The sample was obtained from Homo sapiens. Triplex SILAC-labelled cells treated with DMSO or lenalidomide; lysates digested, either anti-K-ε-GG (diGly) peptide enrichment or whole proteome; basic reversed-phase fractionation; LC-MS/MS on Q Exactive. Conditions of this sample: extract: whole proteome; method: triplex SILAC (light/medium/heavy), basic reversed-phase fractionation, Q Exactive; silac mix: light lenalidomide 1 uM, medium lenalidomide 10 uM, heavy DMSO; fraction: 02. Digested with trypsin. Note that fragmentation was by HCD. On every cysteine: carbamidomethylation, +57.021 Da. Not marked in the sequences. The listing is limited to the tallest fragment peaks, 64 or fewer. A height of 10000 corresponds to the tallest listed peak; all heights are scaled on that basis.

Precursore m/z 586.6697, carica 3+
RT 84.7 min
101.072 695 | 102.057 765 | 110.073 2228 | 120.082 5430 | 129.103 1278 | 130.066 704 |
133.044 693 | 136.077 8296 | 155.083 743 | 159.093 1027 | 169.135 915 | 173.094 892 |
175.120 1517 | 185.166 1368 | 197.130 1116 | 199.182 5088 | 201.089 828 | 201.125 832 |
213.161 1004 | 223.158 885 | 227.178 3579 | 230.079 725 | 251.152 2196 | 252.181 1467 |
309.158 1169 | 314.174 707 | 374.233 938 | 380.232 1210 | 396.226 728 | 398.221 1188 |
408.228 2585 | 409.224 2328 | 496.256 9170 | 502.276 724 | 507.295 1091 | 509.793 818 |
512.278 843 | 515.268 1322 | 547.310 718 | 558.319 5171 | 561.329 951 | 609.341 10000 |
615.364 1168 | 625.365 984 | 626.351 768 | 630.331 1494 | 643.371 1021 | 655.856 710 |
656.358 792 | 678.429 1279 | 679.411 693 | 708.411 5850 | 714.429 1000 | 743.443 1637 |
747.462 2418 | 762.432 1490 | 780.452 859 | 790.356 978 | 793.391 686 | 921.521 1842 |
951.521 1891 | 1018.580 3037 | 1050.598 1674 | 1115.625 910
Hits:
- LLLDTSPPGGVVLSSFR | near certain
Formula: C80H132N20O24 | Monoisotopic mass: 1756.9723 Da | Precursor error: +8.5 ppm | Share of listed intensity explained: 58% | Residues the ladder does not order: L3-S6, S15-F16
Identified fragments: 120.082 -> F immonium | 155.083 -> internal-PG | 175.120 -> y(1) | 185.166 -> internal-VL-CO | 199.182 -> a(2) | 201.125 -> internal-LS | 213.161 -> internal-VL | 227.178 -> b(2) | 309.158 -> internal-PPGG | 408.228 -> internal-PPGGV | 409.224 -> y(3) | 496.256 -> y(4) | 507.295 -> internal-PPGGVV | 509.793 -> y(10)++ | 558.319 -> y(11)++ | 609.341 -> y(5) | 625.365 -> b(6)-H2O | 643.371 -> b(6) | 708.411 -> y(6) | 921.521 -> y(9) | 951.521 -> b(10) | 1018.580 -> y(10) | 1050.598 -> b(11) | 1115.625 -> y(11)